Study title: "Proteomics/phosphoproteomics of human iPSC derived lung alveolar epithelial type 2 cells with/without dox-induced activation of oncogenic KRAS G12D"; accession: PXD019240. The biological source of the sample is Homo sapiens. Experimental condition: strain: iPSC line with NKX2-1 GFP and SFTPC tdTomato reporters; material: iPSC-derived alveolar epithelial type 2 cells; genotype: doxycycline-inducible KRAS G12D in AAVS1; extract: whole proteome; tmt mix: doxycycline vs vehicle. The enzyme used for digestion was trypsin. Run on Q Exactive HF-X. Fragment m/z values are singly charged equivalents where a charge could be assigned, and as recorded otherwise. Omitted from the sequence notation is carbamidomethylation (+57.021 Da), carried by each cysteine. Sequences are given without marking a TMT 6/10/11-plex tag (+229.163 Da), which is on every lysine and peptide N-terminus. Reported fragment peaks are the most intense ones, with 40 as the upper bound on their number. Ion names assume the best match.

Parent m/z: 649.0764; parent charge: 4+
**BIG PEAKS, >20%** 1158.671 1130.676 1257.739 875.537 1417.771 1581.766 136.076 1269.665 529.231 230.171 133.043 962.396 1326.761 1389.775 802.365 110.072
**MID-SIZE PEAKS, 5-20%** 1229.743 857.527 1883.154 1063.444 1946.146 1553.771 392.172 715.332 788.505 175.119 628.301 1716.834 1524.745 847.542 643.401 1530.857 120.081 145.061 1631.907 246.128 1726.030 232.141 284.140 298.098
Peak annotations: 110.07 (immonium H), 133.04 (immonium C(cam)), 175.12 (y1+), 230.17 (cleaved tag), 232.14 (y2+), 284.14 (internal-PW), 298.10 (internal-HC), 392.17 (y3+), 529.23 (y4+), 628.30 (y5+), 715.33 (y6+), 788.51 (b3+), 802.37 (y7+), 847.54 (a4+), 857.53 (b4-H2O+), 875.54 (b4+), 962.40 (y8+), 1063.44 (y9+), 1130.68 (a6+), 1158.67 (b6+), 1229.74 (a7+), 1257.74 (b7+), 1389.78 (a8+), 1417.77 (b8+), 1530.86 (b9+), 1631.91 (b10+)
ID: SNKSPWVCLTCSSVHCGR
Assignment confidence: 0.99
Other candidates: none found
Molecular formula: C103[13C]8H179N31[15N]2O32S3
Monoisotopic mass: 2592.2765 Da
Cleavages seen: 14 of 17
From protein: Ubiquitin carboxyl-terminal hydrolase 3 (USP3, Q9Y6I4)
Protein's organism: Homo sapiens
Order not fixed by the main ion series: S1-K3, P5-W6